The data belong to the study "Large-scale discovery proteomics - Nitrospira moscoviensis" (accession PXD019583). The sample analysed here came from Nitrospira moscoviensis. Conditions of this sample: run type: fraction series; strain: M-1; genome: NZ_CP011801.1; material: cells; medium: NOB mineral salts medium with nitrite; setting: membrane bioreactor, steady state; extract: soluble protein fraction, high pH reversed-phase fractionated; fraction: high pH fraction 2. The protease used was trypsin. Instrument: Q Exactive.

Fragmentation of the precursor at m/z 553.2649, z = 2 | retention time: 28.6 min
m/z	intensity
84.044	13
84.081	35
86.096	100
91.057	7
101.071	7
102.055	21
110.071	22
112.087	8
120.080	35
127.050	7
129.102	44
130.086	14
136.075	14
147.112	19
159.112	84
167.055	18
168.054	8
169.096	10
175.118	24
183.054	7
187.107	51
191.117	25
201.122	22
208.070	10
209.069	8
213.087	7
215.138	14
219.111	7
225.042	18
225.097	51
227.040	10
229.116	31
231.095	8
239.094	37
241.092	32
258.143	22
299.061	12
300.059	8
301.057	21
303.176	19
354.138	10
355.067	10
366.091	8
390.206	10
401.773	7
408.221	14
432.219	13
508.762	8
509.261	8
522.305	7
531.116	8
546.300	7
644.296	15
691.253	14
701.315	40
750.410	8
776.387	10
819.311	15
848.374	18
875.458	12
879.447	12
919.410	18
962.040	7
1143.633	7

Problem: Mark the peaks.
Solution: [(84.044, "immonium E-H2O"), (101.071, "immonium Q"), (102.055, "immonium E"), (112.087, "immonium R-NH3"), (120.080, "immonium F"), (159.112, "a2"), (169.096, "b2-H2O"), (175.118, "y1"), (187.107, "b2"), (258.143, "b3"), (303.176, "y2"), (432.219, "y3"), (644.296, "y5"), (701.315, "y6")]

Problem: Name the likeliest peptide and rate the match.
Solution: SVAFGPDEQR
Confidence: 0.99

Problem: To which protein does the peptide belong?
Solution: Putative (Glutamate-ammonia-ligase) adenylyltransferase, subunit A (Modular protein) (NITMOv2_1289, A0A0K2GAU2), residues 146 to 155.

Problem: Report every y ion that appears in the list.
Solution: y1, y2, y3, y5 and y6.